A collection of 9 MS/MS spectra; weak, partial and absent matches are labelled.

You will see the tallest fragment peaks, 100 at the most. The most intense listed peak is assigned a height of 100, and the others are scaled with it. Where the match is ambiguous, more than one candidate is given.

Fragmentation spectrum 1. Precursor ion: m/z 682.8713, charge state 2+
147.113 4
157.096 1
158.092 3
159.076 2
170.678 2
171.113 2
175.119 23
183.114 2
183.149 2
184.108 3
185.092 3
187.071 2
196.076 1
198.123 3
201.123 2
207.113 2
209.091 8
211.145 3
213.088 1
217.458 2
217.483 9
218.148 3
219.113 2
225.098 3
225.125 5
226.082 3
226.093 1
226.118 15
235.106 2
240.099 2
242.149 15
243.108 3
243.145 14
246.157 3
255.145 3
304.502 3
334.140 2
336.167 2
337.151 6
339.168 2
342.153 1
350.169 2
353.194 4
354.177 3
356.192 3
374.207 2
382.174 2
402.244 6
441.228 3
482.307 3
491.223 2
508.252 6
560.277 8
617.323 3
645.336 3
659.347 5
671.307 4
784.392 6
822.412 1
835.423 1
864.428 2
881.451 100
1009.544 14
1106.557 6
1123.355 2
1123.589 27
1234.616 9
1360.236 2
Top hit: no peptide assigned

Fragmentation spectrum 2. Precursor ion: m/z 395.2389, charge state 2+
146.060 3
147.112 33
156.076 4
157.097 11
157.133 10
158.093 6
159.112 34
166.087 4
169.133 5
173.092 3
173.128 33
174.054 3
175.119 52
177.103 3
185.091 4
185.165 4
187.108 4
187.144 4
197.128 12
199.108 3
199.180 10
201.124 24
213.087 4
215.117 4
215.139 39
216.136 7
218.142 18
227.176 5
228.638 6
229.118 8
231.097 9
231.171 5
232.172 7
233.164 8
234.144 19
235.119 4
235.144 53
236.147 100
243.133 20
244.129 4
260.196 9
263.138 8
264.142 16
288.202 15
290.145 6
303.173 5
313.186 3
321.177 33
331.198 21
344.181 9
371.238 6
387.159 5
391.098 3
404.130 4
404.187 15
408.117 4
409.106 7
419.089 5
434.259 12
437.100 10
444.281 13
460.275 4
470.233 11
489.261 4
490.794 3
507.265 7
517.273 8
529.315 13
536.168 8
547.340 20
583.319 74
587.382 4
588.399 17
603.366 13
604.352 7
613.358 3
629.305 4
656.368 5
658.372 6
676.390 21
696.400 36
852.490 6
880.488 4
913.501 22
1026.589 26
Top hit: LEILSSK
Reliability: 95%
Alternatives: nothing close
Mods: none | Chemical formula: C35H64N8O12 | Precursor mass error: -1.4 ppm | Protein: Golgi SNAP receptor complex member 2 (GOSR2, O14653) | Residues whose order the peaks leave open: none
Ions assigned: 147.112 [y1 +K], 234.144 [y2 +S], 321.177 [y3 +S], 434.259 [y4 +L], 547.340 [y5 +I], 676.390 [y6 +E], 243.133 [b2 +LE], 216.136 [y2-H2O], 658.372 [y6-H2O], 215.139 [a2]

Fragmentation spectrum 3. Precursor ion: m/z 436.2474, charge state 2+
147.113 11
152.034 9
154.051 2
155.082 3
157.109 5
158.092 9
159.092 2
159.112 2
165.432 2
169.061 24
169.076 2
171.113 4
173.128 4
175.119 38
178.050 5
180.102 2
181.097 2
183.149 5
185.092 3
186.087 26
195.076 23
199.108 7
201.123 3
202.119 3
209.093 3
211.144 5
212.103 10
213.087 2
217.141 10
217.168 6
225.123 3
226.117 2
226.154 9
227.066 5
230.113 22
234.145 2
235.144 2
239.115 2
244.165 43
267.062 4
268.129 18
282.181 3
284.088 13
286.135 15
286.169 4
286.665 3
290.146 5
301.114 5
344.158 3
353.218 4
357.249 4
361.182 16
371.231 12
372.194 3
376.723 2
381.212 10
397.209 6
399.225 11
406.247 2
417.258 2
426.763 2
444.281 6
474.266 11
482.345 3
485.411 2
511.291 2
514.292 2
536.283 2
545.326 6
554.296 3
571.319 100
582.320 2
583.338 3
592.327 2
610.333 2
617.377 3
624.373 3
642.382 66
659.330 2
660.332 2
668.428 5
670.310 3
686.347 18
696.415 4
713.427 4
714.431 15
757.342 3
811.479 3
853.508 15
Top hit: TQPTSLPK
Reliability: 95%
Alternatives: nothing close
Mods: none | Chemical formula: C38H66N10O13 | Precursor mass error: -1.0 ppm | Protein: Microtubule-associated protein 4 (MAP4, P27816) | Residues whose order the peaks leave open: T1-Q2
Ions assigned: 147.113 [y1 +K], 244.165 [y2 +P], 357.249 [y3 +L], 444.281 [y4 +S], 545.326 [y5 +T], 642.382 [y6 +P], 230.113 [b2 +TQ], 226.154 [y2-H2O], 624.373 [y6-H2O], 212.103 [b2-H2O], 213.087 [b2-NH3], 202.119 [a2], 399.225 [internal PTSL]

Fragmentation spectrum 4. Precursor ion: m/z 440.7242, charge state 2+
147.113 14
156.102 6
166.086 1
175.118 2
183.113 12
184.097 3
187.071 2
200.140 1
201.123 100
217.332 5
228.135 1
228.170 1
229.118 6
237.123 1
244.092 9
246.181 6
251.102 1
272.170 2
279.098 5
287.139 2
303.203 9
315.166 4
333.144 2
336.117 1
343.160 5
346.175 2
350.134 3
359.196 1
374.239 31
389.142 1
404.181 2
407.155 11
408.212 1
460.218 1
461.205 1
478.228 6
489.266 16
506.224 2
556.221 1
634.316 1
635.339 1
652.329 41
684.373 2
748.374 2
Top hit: DLYDAGVK
Reliability: 95%
Alternatives: nothing close
Mods: none | Chemical formula: C39H61N9O14 | Precursor mass error: +0.1 ppm | Residues whose order the peaks leave open: D1-L2
Ions assigned: 147.113 [y1 +K], 246.181 [y2 +V], 303.203 [y3 +G], 374.239 [y4 +A], 489.266 [y5 +D], 652.329 [y6 +Y], 229.118 [b2 +DL], 228.170 [y2-H2O], 634.316 [y6-H2O], 201.123 [a2], 187.071 [internal DA], 228.135 [internal AGV], 244.092 [internal DAG], 251.102 [internal YD-CO], 279.098 [internal YD], 343.160 [internal DAGV], 350.134 [internal YDA], 407.155 [internal YDAG]

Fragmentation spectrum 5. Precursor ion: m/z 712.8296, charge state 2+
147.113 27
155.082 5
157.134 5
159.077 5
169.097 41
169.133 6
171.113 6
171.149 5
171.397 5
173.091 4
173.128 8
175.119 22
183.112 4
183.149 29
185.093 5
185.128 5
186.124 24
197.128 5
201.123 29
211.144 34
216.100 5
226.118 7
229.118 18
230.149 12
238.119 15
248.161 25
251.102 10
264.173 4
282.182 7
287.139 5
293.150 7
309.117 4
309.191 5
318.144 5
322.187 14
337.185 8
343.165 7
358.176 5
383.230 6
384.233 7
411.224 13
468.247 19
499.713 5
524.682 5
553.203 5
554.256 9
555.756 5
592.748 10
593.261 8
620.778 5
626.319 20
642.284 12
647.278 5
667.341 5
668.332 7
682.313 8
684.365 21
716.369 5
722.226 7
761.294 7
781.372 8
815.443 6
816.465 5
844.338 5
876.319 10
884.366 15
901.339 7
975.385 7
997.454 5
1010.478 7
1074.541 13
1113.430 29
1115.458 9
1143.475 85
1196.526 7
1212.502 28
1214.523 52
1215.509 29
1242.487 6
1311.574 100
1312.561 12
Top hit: not identified

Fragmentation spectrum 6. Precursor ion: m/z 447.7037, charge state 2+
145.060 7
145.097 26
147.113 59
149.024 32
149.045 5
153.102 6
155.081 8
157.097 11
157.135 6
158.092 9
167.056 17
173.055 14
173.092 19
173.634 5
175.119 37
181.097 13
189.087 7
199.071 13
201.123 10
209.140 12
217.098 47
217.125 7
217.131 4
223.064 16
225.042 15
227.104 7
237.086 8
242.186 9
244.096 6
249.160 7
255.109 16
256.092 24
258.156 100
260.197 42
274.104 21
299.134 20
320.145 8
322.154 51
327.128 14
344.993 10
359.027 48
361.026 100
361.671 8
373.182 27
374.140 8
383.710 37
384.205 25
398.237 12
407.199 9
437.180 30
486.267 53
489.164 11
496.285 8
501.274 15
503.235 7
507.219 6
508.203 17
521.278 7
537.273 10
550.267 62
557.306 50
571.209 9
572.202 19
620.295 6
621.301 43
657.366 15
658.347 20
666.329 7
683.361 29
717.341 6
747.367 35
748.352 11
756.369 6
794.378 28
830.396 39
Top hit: GDTALDM[Oxidation]R
Reliability: 95%
Alternatives: nothing close
Mods: oxidation on M7 | Chemical formula: C34H59N11O15S | Precursor mass error: +1.7 ppm | Protein: DNA repair protein RAD50 (RAD50, Q92878) | Residues whose order the peaks leave open: G1-D2
Ions assigned: 175.119 [y1 +R], 322.154 [y2 +M[Oxidation]], 437.180 [y3 +D], 550.267 [y4 +L], 621.301 [y5 +A], 173.055 [b2 +GD], 274.104 [b3 +T], 158.092 [y1-NH3], 258.156 [y2-CH4SO], 373.182 [y3-CH4SO], 486.267 [y4-CH4SO], 557.306 [y5-CH4SO], 658.347 [y6-CH4SO], 256.092 [b3-H2O], 327.128 [b4-H2O], 145.060 [a2]

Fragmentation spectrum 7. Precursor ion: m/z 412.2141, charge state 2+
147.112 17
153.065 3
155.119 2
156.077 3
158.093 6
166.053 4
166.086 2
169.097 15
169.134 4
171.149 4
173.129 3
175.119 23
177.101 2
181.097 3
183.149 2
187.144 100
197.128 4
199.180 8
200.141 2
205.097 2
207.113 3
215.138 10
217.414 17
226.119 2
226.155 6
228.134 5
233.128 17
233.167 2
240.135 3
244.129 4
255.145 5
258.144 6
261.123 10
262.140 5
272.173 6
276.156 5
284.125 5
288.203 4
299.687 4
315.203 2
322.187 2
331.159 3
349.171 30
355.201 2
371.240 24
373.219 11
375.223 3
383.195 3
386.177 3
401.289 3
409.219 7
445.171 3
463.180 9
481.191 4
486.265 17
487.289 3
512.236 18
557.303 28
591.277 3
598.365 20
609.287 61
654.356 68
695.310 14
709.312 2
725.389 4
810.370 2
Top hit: TIPYSDK
Reliability: 90%
Alternatives: nothing close
Mods: none | Chemical formula: C37H58N8O13 | Precursor mass error: +1.6 ppm | Protein: MICOS complex subunit MIC60 (IMMT, Q16891) | Residues whose order the peaks leave open: T1-I2
Ions assigned: 147.112 [y1 +K], 262.140 [y2 +D], 349.171 [y3 +S], 512.236 [y4 +Y], 609.287 [y5 +P], 215.138 [b2 +TI], 244.129 [y2-H2O], 331.159 [y3-H2O], 591.277 [y5-H2O], 197.128 [b2-H2O], 187.144 [a2], 463.180 [internal PYSD]

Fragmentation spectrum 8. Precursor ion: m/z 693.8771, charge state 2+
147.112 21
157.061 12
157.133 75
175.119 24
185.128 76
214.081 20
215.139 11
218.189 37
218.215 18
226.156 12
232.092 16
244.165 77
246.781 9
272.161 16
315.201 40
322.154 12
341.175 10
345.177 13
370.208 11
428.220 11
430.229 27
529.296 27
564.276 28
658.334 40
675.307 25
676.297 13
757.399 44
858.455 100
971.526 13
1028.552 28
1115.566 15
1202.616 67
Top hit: no reliable match

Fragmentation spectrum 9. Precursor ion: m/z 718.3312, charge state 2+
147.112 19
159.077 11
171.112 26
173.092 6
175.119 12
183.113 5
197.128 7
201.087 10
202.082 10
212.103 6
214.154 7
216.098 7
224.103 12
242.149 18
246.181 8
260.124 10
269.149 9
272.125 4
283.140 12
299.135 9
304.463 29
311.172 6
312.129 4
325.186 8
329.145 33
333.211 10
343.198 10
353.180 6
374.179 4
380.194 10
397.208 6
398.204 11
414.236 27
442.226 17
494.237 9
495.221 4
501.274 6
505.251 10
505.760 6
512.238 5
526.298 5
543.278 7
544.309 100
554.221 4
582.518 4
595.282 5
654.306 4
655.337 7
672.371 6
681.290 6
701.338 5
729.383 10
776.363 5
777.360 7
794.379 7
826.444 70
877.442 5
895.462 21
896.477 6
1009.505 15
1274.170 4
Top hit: not identified

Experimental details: The sample material stems from Homo sapiens. Proteins were proteolysed with trypsin. Analysis was carried out on Q Exactive HF. Charge deconvolution was applied to those fragments whose charge was readable.